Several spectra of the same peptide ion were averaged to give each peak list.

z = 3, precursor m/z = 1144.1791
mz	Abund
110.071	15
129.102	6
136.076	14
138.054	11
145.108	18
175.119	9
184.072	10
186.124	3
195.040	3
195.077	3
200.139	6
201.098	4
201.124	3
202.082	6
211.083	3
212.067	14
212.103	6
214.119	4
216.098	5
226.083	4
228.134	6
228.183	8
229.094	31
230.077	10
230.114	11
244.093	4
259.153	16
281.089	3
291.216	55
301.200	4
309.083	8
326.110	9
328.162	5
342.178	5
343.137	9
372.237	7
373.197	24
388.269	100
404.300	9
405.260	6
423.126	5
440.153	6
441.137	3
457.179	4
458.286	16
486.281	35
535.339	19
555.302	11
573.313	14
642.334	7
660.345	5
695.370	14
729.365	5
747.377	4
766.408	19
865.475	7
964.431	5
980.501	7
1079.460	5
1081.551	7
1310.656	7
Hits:
1. [iTRAQ4plex]-NNISSSGC[Carbamidomethyl]NGSDNNNNNNVTQTDVAC[Carbamidomethyl]FPK[iTRAQ4plex], 99%
Mods: an iTRAQ 4-plex tag on the N-terminus, carbamidomethylation on C8, carbamidomethylation on C26 and an iTRAQ 4-plex tag on K29
Explained intensity: 74%
Peaks accounted for: [(145.108, "tag ion"), (186.124, "y2-NH3^2"), (200.139, "int NI-CO"), (201.098, "int NN-CO"), (201.124, "int IS"), (202.082, "int DN-CO"), (212.103, "int TQ-H2O"), (214.119, "int NV"), (228.134, "int NI"), (229.094, "int NN"), (230.077, "int DN"), (230.114, "int TQ"), (259.153, "b1"), (291.216, "y1"), (328.162, "int NNV"), (343.137, "int NNN"), (373.197, "b2"), (388.269, "y2"), (457.179, "int NNNN"), (458.286, "a3"), (486.281, "b3"), (535.339, "y3"), (555.302, "b4-H2O"), (573.313, "b4"), (642.334, "b5-H2O"), (660.345, "b5"), (695.370, "y4"), (729.365, "b6-H2O"), (747.377, "b6"), (766.408, "y5"), (865.475, "y6"), (964.431, "b8"), (980.501, "y7"), (1081.551, "y8"), (1310.656, "y10")]

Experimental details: The biological source of the sample is Plasmodium falciparum. The data were collected using HCD fragmentation.